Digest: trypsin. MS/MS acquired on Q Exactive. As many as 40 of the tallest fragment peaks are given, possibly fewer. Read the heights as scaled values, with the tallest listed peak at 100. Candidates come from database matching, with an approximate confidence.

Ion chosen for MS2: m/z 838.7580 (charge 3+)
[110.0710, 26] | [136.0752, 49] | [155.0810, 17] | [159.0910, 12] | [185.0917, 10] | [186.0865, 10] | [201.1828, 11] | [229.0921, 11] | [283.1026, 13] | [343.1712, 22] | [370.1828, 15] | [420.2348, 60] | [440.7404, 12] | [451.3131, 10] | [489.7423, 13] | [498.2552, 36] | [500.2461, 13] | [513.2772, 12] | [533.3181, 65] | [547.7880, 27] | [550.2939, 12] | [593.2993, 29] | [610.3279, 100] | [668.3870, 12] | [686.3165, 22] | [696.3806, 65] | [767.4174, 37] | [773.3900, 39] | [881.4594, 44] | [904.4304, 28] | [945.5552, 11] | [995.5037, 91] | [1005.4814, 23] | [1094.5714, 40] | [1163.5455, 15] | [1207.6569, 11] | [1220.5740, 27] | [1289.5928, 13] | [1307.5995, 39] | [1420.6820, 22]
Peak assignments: 136.0752 [Imm-Y], 155.0810 [int(PG)], 186.0865 [int(AN)], 229.0921 [int(NN)], 343.1712 [y3], 420.2348 [b1], 513.2772 [y5], 533.3181 [b2], 593.2993 [y6-NH3], 610.3279 [y6], 668.3870 [a3], 696.3806 [b3], 767.4174 [b4], 773.3900 [y7], 881.4594 [b5], 904.4304 [y8], 995.5037 [b6], 1005.4814 [y9], 1094.5714 [b7], 1163.5455 [y11], 1207.6569 [b8], 1220.5740 [y12], 1289.5928 [y13-H2O], 1307.5995 [y13], 1420.6820 [y14]
What it could be:
- [iTRAQ8plex]-DLYANNVLSGGTTMYPGIAD[Dehydrated]R: strong
Mods: an iTRAQ 8-plex tag on the N-terminus and dehydration on D20
Precursor error: -0.2 ppm
Backbone bonds with an ion: 16 of 20
Neutral mass: 2513.252 Da
Order not shown by the fragments: G11-T12, G17-I18, A19-R21